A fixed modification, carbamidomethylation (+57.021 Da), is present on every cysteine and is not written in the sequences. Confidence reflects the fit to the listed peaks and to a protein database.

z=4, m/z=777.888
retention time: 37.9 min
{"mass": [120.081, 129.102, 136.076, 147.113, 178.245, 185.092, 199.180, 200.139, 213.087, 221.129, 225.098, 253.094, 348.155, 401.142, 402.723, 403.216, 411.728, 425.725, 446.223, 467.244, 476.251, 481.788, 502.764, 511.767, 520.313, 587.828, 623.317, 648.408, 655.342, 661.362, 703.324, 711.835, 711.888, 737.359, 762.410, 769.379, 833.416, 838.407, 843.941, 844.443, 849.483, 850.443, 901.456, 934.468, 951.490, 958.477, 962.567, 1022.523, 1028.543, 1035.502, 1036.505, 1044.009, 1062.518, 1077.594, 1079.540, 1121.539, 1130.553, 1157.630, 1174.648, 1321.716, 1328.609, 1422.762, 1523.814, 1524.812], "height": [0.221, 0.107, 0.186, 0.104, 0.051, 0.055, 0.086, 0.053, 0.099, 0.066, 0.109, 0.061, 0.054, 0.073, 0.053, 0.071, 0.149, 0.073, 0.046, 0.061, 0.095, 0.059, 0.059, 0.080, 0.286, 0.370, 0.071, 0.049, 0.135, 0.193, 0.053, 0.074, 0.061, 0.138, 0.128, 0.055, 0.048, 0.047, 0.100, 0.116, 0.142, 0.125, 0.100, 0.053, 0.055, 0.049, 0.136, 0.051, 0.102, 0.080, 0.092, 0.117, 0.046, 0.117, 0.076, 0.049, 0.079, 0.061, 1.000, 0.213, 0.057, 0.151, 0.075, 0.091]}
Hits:
  N(+0.98)HKLENITAGNNDYTTFPDLSNKPYLK (likely, 75%)
Ion assignments:
147.113  y1
520.313  y4
648.408  y5
849.483  y7
962.567  y8
481.788  y8++
1077.594  y9
1174.648  y10
587.828  y10++
1321.716  y11
661.362  y11++
1422.762  y12
711.888  y12++
1523.814  y13
762.410  y13++
843.941  y14++
901.456  y15++
958.477  y16++
1044.009  y18++
253.094  b2
623.317  b5
737.359  b6
850.443  b7
425.725  b7++
951.490  b8
476.251  b8++
1022.523  b9
511.767  b9++
1079.540  b10
711.835  b13++
129.102  y1-H2O
1157.630  y10-NH3
1035.502  y18-NH3++
833.416  b7-NH3
934.468  b8-NH3
467.244  b8-H2O++
502.764  b9-H2O++
1062.518  b10-NH3
703.324  b13-NH3++
225.098  a2
185.092  internal-PD-CO
213.087  internal-PD
401.142  internal-GNND
655.342  internal-PDLSNK
120.081  immonium F
136.076  immonium Y
844.443  y14++ 13C
1524.812  y13 13C

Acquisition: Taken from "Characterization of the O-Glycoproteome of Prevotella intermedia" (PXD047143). Sample from Prevotella intermedia ATCC 25611 = DSM 20706. Sample details: strain: ATCC 25611. Cleavage enzyme: trypsin. Instrument: Orbitrap Fusion Lumos.